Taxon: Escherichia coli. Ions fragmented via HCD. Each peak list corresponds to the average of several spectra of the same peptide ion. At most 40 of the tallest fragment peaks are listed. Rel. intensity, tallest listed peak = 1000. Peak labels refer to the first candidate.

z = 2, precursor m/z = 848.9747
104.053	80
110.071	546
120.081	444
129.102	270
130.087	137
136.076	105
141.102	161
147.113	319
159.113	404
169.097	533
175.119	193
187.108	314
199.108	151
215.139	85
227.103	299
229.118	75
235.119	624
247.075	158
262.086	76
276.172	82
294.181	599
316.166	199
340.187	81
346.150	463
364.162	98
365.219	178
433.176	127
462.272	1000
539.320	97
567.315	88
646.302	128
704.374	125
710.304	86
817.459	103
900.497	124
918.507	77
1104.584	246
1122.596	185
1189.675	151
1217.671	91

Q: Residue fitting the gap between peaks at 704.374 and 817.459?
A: They sit 113.085 apart, and that matches leucine or isoleucine (L/I) (residue mass 113.084).

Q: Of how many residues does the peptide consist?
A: 16 residues long.

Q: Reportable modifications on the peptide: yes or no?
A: Modifications to report: none.

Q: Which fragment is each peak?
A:
| m/z | ion |
|---|---|
| 147.11 | y1+ |
| 294.18 | y2+ |
| 365.22 | y3+ |
| 462.27 | y4+ |
| 235.12 | b2+ |
| 364.16 | b3+ |
| 704.37 | b7+ |
| 817.46 | b8+ |
| 918.51 | b9+ |
| 1122.60 | b11+ |
| 129.10 | y1-H2O+ |
| 130.09 | y1-NH3+ |
| 276.17 | y2-H2O+ |
| 346.15 | b3-H2O+ |
| 900.50 | b9-H2O+ |
| 1104.58 | b11-H2O+ |
| 1217.67 | b12-H2O+ |
| 141.10 | PA-CO internal |
| 169.10 | PA internal |
| 199.11 | PE-CO internal |
| 215.14 | LT internal |
| 227.10 | PE internal |
| 316.17 | PAF internal |
| 340.19 | PEI internal |
| 567.32 | PEIGGL internal |
| 110.07 | immonium H |
| 120.08 | immonium F |

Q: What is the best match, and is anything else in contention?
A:
1) HPEIGGLLTFGIPAFK - confident, 99%

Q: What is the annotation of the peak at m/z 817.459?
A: m/z: 817.459 | Ion: b8+ | Description: the first 8 residues (HPEIGGLL), charge 1+

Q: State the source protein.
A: Glutamate synthase [NADPH] small chain (gltD, P09832), residues 178 to 193.